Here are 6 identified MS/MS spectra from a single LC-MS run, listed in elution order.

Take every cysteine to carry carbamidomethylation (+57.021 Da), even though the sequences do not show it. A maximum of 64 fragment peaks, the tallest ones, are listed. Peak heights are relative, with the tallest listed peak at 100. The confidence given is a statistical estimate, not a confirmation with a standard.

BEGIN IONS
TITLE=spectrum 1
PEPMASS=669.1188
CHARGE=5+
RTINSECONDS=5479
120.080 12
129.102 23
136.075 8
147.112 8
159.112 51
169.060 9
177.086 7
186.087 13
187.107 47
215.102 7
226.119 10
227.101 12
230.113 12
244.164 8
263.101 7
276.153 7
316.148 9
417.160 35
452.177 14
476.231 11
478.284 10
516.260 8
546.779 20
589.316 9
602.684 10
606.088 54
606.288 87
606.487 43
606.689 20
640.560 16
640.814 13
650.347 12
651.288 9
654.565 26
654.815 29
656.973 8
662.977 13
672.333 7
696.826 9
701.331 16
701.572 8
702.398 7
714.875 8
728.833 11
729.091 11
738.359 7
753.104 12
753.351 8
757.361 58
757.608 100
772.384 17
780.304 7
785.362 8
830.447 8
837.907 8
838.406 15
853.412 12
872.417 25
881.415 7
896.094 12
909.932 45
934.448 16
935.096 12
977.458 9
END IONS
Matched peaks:
y1: 147.112
y2: 244.164
y14++: 738.359
y15+++: 516.260
y16++: 838.406
y24+++: 853.412
y25+++: 872.417
y26+++: 896.094
y27+++: 934.448
y29^5: 606.088
b2: 187.107
b3: 316.148
b9: 881.415
y1-H2O: 129.102
y12-H2O++: 672.333
y13-NH3++: 701.331
b10-NH3: 977.458
a2: 159.112
internal AGG: 186.087
internal AGP: 226.119
y29^5 M+1: 606.288
y29^5 M+2: 606.487
y29^5 M+3: 606.689
Proposed sequence: SVEPQDAGPLERSQGDEAGGHGEDRPEPLSPK 90%
PTMs: none; Precursor error: +0.6 ppm; Explained intensity: 44%; Backbone bonds with an ion: 12 of 31; Precursor neutral mass: 3340.558 Da; Order not fixed by the main ion series: S1-V2, P4-Q5, L10-D16, G19-S30

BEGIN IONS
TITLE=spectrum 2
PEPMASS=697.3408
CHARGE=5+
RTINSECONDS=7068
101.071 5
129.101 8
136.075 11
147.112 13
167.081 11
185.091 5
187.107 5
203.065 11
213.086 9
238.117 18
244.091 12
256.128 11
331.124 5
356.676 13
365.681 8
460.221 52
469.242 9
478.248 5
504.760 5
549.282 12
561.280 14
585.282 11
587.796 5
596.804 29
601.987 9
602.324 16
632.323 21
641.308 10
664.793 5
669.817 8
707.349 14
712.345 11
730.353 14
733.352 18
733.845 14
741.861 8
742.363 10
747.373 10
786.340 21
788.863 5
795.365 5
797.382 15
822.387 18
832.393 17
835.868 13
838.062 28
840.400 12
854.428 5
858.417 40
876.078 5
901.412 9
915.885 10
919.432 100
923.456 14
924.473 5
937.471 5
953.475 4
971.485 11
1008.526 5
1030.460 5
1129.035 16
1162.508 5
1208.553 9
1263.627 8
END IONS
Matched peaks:
y1: 147.112
y4: 478.248
y5: 549.282
y7: 707.349
y8: 822.387
y9: 919.432
y9++: 460.221
y11: 1162.508
y16++: 795.365
y23++: 1129.035
y26+++: 838.062
b2: 187.107
b7: 730.353
b8: 858.417
y1-H2O: 129.101
y9-H2O: 901.412
y10-NH3: 1030.460
b6-H2O: 641.308
b7-H2O: 712.345
b8-H2O: 840.400
b9-H2O: 953.475
internal PS-H2O: 167.081
internal PS: 185.091
internal SD: 203.065
internal PD: 213.086
internal PSA-H2O: 238.117
internal DQ: 244.091
internal PSA: 256.128
internal SDQ: 331.124
imm(Q): 101.071
Proposed sequence: VSLEETAQLPSAPQGSRAAPTAASDQPDSAATTEK 90%
PTMs: none; Precursor error: -3.8 ppm; Explained intensity: 56%; Backbone bonds with an ion: 13 of 34; Precursor neutral mass: 3481.668 Da; Order not fixed by the main ion series: V1-S2, L3-A7, P10-A12, P13-A19, P20-S24, D25-Q26, S29-A30, T32-E34

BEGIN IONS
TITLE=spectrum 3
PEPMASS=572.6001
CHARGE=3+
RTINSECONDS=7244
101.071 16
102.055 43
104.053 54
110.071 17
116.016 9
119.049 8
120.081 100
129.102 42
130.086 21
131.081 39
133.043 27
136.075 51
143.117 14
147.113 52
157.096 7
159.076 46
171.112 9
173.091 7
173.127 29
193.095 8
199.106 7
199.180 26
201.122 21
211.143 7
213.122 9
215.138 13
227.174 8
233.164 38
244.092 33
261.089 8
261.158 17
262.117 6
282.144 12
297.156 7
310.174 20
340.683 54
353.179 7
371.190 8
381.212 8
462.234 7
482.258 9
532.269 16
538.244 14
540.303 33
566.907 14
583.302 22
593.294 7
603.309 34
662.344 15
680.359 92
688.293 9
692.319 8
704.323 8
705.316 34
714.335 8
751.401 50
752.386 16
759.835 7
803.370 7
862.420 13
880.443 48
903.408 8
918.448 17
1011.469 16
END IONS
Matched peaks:
y1: 147.113
y2: 310.174
y3: 381.212
y4: 482.258
y5: 583.302
y6: 680.359
y6++: 340.683
y7: 751.401
y8: 880.443
y9: 1011.469
b2: 159.076
b5: 462.234
b7: 705.316
y1-H2O: 129.102
y1-NH3: 130.086
y6-H2O: 662.344
y8-H2O: 862.420
y12-H2O++: 692.319
b4-H2O: 297.156
b7-NH3: 688.293
a2: 131.081
internal AV-CO: 143.117
internal VG: 157.096
internal AV: 171.112
internal TA: 173.091
internal PT: 199.106
internal NE: 244.092
internal EM: 261.089
internal FN: 262.117
internal APTT: 371.190
imm(E): 102.055
imm(M): 104.053
imm(F): 120.081
imm(Y): 136.075
Proposed sequence: SAVGFNEMEAPTTAYK 99%
PTMs: none; Precursor error: -5.1 ppm; Explained intensity: 68%; Backbone bonds with an ion: 11 of 15; Precursor neutral mass: 1714.778 Da; Order not fixed by the main ion series: S1-A2, V3-F5, N6-E7

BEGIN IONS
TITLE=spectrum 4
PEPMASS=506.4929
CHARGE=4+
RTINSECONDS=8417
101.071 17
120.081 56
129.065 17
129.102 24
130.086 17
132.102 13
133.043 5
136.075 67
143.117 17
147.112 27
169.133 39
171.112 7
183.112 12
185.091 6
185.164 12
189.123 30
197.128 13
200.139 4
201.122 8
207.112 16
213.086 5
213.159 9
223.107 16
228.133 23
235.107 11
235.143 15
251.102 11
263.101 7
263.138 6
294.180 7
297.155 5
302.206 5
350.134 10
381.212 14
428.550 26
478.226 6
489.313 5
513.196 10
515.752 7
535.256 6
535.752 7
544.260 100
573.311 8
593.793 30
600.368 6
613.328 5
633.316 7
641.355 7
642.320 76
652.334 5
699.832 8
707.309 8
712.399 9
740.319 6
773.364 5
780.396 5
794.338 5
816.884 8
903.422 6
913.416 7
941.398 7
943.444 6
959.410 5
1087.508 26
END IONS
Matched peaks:
y1: 147.112
y2: 294.180
y3: 381.212
y5: 652.334
y6: 780.396
y8++: 515.752
y9: 1087.508
y9++: 544.260
y10++: 593.793
y11++: 642.320
y11+++: 428.550
y12++: 699.832
y13++: 773.364
y14++: 816.884
b2: 129.065
b3: 228.133
b5: 478.226
b7: 740.319
y1-H2O: 129.102
y1-NH3: 130.086
y9-H2O++: 535.256
y9-NH3++: 535.752
y11-H2O++: 633.316
a2: 101.071
a3: 200.139
internal AV-CO: 143.117
internal PV-CO: 169.133
internal AV: 171.112
internal DP-CO: 185.091
internal PV: 197.128
internal SF-CO: 207.112
internal DP: 213.086
internal YS-CO: 223.107
internal SF: 235.107
internal VY-CO: 235.143
internal YS: 251.102
internal FD: 263.101
internal VY: 263.138
internal SFD: 350.134
internal YSFD: 513.196
imm(F): 120.081
imm(Y): 136.075
Proposed sequence: GAVYSFDPVGSYQRDSFK 99%
PTMs: none; Precursor error: -2.9 ppm; Explained intensity: 81%; Backbone bonds with an ion: 14 of 17; Precursor neutral mass: 2021.942 Da; Order not fixed by the main ion series: G1-A2, S11-Y12, R14-D15

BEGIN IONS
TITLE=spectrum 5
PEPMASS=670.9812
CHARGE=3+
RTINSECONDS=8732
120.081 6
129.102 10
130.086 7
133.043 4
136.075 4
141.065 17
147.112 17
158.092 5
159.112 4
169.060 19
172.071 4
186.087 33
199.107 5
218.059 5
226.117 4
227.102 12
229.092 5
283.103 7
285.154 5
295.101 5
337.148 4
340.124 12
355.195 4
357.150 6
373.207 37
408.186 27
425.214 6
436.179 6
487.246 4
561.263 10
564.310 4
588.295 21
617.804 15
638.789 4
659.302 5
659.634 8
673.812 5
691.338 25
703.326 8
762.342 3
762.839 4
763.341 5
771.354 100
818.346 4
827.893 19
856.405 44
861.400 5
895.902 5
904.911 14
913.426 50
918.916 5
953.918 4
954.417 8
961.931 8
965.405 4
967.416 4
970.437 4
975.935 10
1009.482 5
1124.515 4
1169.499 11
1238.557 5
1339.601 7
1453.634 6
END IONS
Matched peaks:
y1: 147.112
y3: 373.207
y4: 487.246
y5: 588.295
y6: 703.326
y7: 818.346
y9++: 561.263
y10++: 617.804
y11++: 691.338
y12++: 771.354
y13++: 827.893
y14++: 856.405
y15++: 913.426
b2: 186.087
b4: 357.150
b13++: 762.839
y1-H2O: 129.102
y1-NH3: 130.086
y3-H2O: 355.195
y12-H2O++: 762.342
y15-NH3++: 904.911
y16-NH3++: 961.931
b2-NH3: 169.060
b3-NH3: 283.103
b4-NH3: 340.124
a2: 158.092
internal NG: 172.071
internal PE-CO: 199.107
internal PE: 227.102
internal NN: 229.092
internal NGI: 285.154
imm(F): 120.081
imm(C(cam)): 133.043
b13++ M+1: 763.341
Proposed sequence: ANNGICFLRFDDTNPEK 99%
PTMs: only the fixed ones; Precursor error: -2.4 ppm; Explained intensity: 73%; Backbone bonds with an ion: 13 of 16; Precursor neutral mass: 2009.922 Da; Order not fixed by the main ion series: A1-N2, R9-F10, P15-E16

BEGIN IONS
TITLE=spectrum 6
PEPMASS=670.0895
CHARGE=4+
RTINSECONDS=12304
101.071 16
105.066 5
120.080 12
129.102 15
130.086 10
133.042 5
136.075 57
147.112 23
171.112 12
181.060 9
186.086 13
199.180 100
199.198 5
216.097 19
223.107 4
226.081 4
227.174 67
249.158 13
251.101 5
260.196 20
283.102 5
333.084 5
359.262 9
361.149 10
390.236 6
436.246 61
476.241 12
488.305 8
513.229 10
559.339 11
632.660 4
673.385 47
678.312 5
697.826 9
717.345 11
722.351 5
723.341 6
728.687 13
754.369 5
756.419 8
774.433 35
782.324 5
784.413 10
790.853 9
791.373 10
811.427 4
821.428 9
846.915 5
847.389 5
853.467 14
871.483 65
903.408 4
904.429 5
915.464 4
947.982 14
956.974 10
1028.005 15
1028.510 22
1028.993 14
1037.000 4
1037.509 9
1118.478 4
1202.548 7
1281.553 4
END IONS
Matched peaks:
y1: 147.112
y2: 260.196
y3: 359.262
y4: 488.305
y5: 559.339
y6: 673.385
y7: 774.433
y8: 871.483
y8++: 436.246
y15++: 821.428
y19++: 1037.000
b2: 227.174
b3: 390.236
b12++: 697.826
b13++: 754.369
b15++: 846.915
y1-H2O: 129.102
y1-NH3: 130.086
y7-H2O: 756.419
y8-H2O: 853.467
y18-H2O++: 947.982
y19-H2O++: 1028.005
a2: 199.180
internal LG: 171.112
internal GQ: 186.086
internal SQ: 216.097
internal YS-CO: 223.107
internal YS: 251.101
internal CGD: 333.084
internal PTNAE: 513.229
imm(Q): 101.071
imm(C(cam)): 133.042
imm(Y): 136.075
y19-H2O++ M+1: 1028.510
y19++ M+1: 1037.509
Proposed sequence: ILYSQCGDVMRALGQNPTNAEVLK 99%
PTMs: only the fixed ones; Precursor error: -2.8 ppm; Explained intensity: 77%; Backbone bonds with an ion: 15 of 23; Precursor neutral mass: 2676.329 Da; Order not fixed by the main ion series: S4-Q5, C6-V9, M10-A12, G14-Q15

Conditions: The sample material stems from Homo sapiens. Experimental condition: material: colorectal tissue, microdissected cells (FFPE); clinical group: normal mucosa. Digestion enzyme: trypsin. The data were collected using HCD fragmentation.